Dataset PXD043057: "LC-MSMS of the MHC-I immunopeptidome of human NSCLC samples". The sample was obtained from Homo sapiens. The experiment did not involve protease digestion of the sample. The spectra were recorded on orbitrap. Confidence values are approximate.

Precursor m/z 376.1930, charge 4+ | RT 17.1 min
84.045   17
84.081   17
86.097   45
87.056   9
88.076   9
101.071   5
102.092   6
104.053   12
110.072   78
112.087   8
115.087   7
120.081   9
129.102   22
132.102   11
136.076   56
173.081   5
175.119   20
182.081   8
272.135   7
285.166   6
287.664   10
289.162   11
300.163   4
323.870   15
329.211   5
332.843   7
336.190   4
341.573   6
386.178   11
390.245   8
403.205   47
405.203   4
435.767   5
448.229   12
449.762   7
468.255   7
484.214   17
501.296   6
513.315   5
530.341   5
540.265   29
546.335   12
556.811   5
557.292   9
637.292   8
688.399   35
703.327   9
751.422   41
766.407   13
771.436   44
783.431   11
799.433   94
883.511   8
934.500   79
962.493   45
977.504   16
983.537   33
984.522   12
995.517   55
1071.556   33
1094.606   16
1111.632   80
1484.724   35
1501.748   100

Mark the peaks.
1501.748  p
799.433  b6
934.500  a7
110.072  imm H
136.076  imm Y
403.205  y3
962.493  b7
771.436  a6
540.265  y4
175.119  y1
84.045  imm Q-NH3
289.162  y2
386.178  y3-NH3
287.664  b4²⁺
703.327  y5
120.081  imm F
87.056  imm N
557.292  b4-NH3
112.087  imm R-NH3
272.135  y2-NH3
101.071  imm Q
405.203  b9³⁺
336.190  b5²⁺

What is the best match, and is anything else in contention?
RRFNPQYHNNR (99%)

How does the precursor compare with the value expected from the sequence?
The error is -1.2 ppm relative to the theoretical m/z of 376.1934.

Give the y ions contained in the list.
y1, y2, y3, y4 and y5.

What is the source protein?
SPATS2-like protein (SPATS2L, Q9NUQ6), residues 435 to 445.

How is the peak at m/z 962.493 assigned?
m/z 962.493 corresponds to b7, i.e. the first 7 residues (RRFNPQY), charge 1+.